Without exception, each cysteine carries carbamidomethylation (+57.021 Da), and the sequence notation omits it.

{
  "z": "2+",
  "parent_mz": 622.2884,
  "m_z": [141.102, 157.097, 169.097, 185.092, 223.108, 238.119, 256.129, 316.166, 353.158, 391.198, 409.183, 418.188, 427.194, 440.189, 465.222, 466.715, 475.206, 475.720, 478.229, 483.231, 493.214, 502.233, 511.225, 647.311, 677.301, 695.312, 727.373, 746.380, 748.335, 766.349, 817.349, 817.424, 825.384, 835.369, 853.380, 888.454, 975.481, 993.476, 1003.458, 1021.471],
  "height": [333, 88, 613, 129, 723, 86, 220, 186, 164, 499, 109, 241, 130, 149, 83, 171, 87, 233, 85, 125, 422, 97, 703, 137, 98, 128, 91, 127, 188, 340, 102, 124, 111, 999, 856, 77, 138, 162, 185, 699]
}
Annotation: y(2) +FG (223.108) | y(4) +PA (391.198) | y(5) +S (478.229) | b(4) (353.158) | b(5) +S (440.189) | b(6) +A (511.225) | b(8) +PS (695.312) | b(9) +A (766.349) | b(10) +S (853.380) | b(10)^2 (427.194) | b(11)^2 +P (475.720) | b(12) +A (1021.471) | b(6)-18 (493.214) | b(8)-18 (677.301) | b(9)-18 (748.335) | b(10)-18 (835.369) | b(10)-18^2 (418.188) | b(11)-18^2 (466.715) | b(12)-18 (1003.458) | b(12)-18^2 (502.233) | a(6) (483.231) | a(10) (825.384) | a(12) (993.476) | int(AP-28) (141.102) | int(PS-28) (157.097) | int(AP) (169.097) | int(PS) (185.092) | int(SAP-18) (238.119) | int(SAP) (256.129) | int(PAF) (316.166)
Call: GTGHSAPSASPAFG
Estimated probability: 99%
Chemical formula: C53H78N16O19; Precursor mass error: -0.5 ppm; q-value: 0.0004; Precursor neutral mass: 1242.562 Da

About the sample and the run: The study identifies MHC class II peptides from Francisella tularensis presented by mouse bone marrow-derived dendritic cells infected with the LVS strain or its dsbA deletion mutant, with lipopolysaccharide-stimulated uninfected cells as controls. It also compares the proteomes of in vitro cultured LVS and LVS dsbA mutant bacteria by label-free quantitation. There was no protease digestion in this experiment. Acquisition instrument: Q Exactive.